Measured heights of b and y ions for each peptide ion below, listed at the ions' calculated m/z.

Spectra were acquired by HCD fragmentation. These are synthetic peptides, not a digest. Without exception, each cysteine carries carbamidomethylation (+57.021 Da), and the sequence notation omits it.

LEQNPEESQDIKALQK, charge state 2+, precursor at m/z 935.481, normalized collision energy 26
	147.11 | 0.09 = y1
	243.13 | 0.15 = b2
	275.17 | 0.33 = y2
	371.19 | 0.46 = b3
	388.26 | 0.16 = y3
	459.29 | 0.38 = y4
	485.24 | 0.77 = b4
	587.39 | 0.41 = y5
	693.37 | 0.35 = y12^2+
	700.47 | 0.18 = y6
	750.39 | 0.46 = y13^2+
	814.42 | 0.43 = y14^2+
	878.94 | 0.13 = y15^2+
	943.56 | 0.15 = y8
	1030.59 | 0.40 = y9
	1159.63 | 0.15 = y10
	1170.49 | 0.13 = b10
	1283.57 | 0.12 = b11
	1385.73 | 1.00 = y12

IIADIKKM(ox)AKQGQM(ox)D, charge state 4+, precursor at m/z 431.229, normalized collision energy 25
	134.04 | 0.44 = y1
	227.18 | 0.68 = b2
	281.08 | 0.22 = y2
	298.21 | 0.07 = b3
	413.24 | 0.30 = b4
	437.22 | 0.64 = y11^3+
	481.28 | 0.08 = b13^3+
	499.25 | 1.00 = y13^3+
	530.29 | 0.03 = b14^3+
	534.74 | 0.04 = y9^2+
	536.94 | 0.90 = y14^3+
	594.22 | 0.02 = y5
	598.79 | 0.07 = y10^2+
	655.33 | 0.13 = y11^2+
	712.85 | 0.33 = y12^2+
	721.41 | 0.04 = b13^2+
	748.37 | 0.32 = y13^2+

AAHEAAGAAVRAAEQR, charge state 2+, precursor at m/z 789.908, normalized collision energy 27
	175.12 | 0.28 = y1
	280.14 | 0.14 = b3
	303.18 | 1.00 = y2
	409.18 | 0.15 = b4
	480.22 | 0.14 = b5
	503.26 | 0.04 = y4
	503.26 | 0.04 = b11^2+
	551.26 | 0.10 = b6
	574.29 | 0.06 = y5
	574.30 | 0.06 = b13^2+
	585.82 | 0.42 = y12^2+
	608.28 | 0.05 = b7
	650.34 | 0.04 = y13^2+
	679.32 | 0.06 = b8
	702.85 | 0.05 = b15^2+
	718.87 | 0.13 = y14^2+
	750.35 | 0.06 = b9
	754.39 | 0.04 = y15^2+
	849.42 | 0.03 = b10
	1005.52 | 0.05 = b11
	1028.56 | 0.03 = y10
	1147.60 | 0.03 = b13
	1276.64 | 0.60 = b14
	1404.70 | 0.13 = b15

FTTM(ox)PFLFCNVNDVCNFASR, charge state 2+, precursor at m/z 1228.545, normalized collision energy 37
	175.12 | 0.30 = y1
	249.12 | 0.09 = b2
	262.15 | 0.22 = y2
	333.19 | 0.19 = y3
	350.17 | 0.12 = b3
	480.26 | 0.17 = y4
	497.21 | 0.12 = b4
	594.30 | 0.20 = y5
	754.33 | 0.44 = y6
	853.40 | 1.00 = y7
	854.41 | 0.32 = b7
	968.43 | 0.19 = y8
	1082.47 | 0.45 = y9
	1181.54 | 0.20 = y10
	1295.58 | 0.28 = y11
	1455.61 | 0.42 = y12
	1602.68 | 0.53 = y13
	1603.69 | 0.37 = b13
	1715.76 | 0.16 = y14
	1862.79 | 0.06 = b15
	1862.83 | 0.06 = y15
	1959.88 | 0.17 = y16

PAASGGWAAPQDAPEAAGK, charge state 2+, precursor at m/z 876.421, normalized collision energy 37
	147.11 | 0.06 = y1
	169.10 | 0.52 = b2
	204.13 | 0.20 = y2
	240.13 | 0.34 = b3
	275.17 | 0.22 = y3
	327.17 | 0.11 = b4
	346.21 | 0.26 = y4
	384.19 | 0.08 = b5
	475.25 | 0.04 = y5
	492.24 | 0.02 = y10^2+
	572.30 | 1.00 = y6
	627.29 | 0.12 = b7
	643.34 | 0.35 = y7
	698.33 | 0.19 = b8
	758.37 | 0.13 = y8
	769.36 | 0.19 = b9
	886.43 | 0.03 = y9
	983.48 | 0.61 = y10
	994.47 | 0.01 = b11
	1054.52 | 0.17 = y11
	1109.50 | 0.01 = b12
	1125.55 | 0.11 = y12
	1180.54 | 0.04 = b13
	1311.63 | 0.02 = y13
	1368.65 | 0.01 = y14
	1425.68 | 0.01 = y15
	1512.71 | 0.03 = y16

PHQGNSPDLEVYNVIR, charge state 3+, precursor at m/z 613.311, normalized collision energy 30
	175.12 | 0.18 = y1
	235.12 | 0.11 = b2
	288.20 | 0.08 = y2
	311.14 | 0.04 = b6^2+
	332.69 | 0.05 = y5^2+
	363.18 | 0.07 = b3
	382.23 | 0.03 = y6^2+
	387.27 | 0.10 = y3
	417.18 | 0.39 = b8^2+
	473.72 | 0.13 = b9^2+
	501.31 | 0.34 = y4
	534.24 | 0.07 = b5
	538.24 | 0.35 = b10^2+
	587.78 | 0.06 = b11^2+
	609.33 | 0.08 = y10^2+
	621.27 | 0.23 = b6
	664.38 | 1.00 = y5
	763.45 | 0.60 = y6
	833.35 | 0.40 = b8
	892.49 | 0.38 = y7
	946.44 | 0.13 = b9
	1005.57 | 0.07 = y8
	1075.48 | 0.24 = b10
	1120.60 | 0.05 = y9
	1174.55 | 0.04 = b11

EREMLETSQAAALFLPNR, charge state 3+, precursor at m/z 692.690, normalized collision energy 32
	175.12 | 0.50 = y1
	386.21 | 0.56 = y3
	415.19 | 0.06 = b3
	445.21 | 0.11 = b7^2+
	499.30 | 0.33 = y4
	552.75 | 0.08 = b9^2+
	588.27 | 0.30 = b10^2+
	623.79 | 0.15 = b11^2+
	646.37 | 1.00 = y5
	659.31 | 0.24 = b12^2+
	659.32 | 0.24 = b5
	759.45 | 0.46 = y6
	788.36 | 0.29 = b6
	789.39 | 0.11 = b14^2+
	830.49 | 0.51 = y7
	889.41 | 0.13 = b7
	901.53 | 0.25 = y8
	972.56 | 0.21 = y9
	976.44 | 0.07 = b8
	1104.50 | 0.08 = b9
	1175.54 | 0.09 = b10

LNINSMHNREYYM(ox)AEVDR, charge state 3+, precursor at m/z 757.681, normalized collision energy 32
	175.12 | 0.45 = y1
	228.13 | 1.00 = b2
	290.15 | 0.03 = y2
	341.22 | 0.07 = b3
	389.21 | 0.06 = y3
	518.26 | 0.06 = y4
	589.29 | 0.13 = y5
	605.29 | 0.03 = b10^2+
	673.33 | 0.10 = b6
	686.82 | 0.05 = b11^2+
	731.33 | 0.17 = y11^2+
	736.33 | 0.19 = y6
	768.36 | 0.18 = b12^2+
	799.85 | 0.31 = y12^2+
	810.39 | 0.07 = b7
	841.87 | 0.05 = b13^2+
	865.37 | 0.15 = y13^2+
	877.39 | 0.32 = b14^2+
	899.39 | 0.06 = y7
	908.89 | 0.28 = y14^2+
	965.91 | 0.54 = y15^2+
	1022.45 | 0.29 = y16^2+
	1062.46 | 0.04 = y8
	1079.48 | 0.15 = y17^2+
	1191.50 | 0.03 = y9

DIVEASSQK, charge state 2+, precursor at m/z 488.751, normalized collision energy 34
	147.11 | 0.09 = y1
	229.12 | 0.91 = b2
	275.17 | 0.11 = y2
	328.19 | 0.07 = b3
	362.20 | 0.21 = y3
	374.70 | 0.01 = y7^2+
	449.24 | 0.27 = y4
	457.23 | 0.01 = b4
	520.27 | 0.65 = y5
	649.32 | 0.80 = y6
	702.33 | 0.01 = b7
	748.38 | 1.00 = y7